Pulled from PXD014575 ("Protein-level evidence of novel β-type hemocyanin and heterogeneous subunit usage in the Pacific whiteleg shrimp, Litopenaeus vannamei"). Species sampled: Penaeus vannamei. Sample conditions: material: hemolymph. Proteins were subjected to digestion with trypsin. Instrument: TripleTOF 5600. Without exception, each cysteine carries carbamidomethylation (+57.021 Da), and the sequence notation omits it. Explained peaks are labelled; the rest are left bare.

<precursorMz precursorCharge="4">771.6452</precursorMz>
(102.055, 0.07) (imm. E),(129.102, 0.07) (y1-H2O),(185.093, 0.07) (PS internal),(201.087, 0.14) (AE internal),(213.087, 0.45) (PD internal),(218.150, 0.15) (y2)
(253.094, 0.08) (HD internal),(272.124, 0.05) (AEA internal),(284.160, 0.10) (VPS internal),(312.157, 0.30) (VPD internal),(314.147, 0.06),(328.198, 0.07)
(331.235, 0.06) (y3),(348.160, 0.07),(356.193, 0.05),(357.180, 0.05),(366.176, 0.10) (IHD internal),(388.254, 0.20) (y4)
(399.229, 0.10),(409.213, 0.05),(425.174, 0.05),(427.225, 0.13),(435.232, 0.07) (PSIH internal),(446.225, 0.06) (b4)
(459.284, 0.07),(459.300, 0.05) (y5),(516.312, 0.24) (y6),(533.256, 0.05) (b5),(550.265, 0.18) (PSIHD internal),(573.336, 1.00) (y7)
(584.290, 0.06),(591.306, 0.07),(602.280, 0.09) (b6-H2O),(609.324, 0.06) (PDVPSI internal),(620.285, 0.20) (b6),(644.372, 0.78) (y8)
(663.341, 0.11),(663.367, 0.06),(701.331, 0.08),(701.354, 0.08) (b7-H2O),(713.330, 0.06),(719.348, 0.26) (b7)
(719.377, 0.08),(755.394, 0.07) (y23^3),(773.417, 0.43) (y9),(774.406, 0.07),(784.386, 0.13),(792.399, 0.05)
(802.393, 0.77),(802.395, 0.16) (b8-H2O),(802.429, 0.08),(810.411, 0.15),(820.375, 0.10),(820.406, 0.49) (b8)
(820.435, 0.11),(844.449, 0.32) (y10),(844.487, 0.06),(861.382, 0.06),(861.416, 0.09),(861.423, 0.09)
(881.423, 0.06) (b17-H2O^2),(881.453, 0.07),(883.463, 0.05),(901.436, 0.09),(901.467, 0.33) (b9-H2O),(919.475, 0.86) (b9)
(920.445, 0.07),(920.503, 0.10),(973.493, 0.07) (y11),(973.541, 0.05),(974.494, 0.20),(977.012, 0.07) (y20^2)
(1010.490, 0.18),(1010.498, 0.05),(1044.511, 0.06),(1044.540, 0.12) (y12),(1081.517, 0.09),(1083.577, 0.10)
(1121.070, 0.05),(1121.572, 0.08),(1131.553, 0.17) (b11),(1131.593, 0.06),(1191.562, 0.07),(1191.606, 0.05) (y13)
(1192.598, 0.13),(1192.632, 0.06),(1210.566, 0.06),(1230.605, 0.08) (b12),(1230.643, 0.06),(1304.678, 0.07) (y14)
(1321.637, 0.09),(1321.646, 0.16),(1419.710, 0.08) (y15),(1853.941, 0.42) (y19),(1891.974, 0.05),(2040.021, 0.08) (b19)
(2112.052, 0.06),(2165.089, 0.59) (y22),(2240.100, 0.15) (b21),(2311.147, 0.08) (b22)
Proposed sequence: KSTESSVTVPDVPSIHDLFAEAEAGGAGLAK
Confidence: 99%
Modifications: none
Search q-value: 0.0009
Neutral mass: 3082.552 Da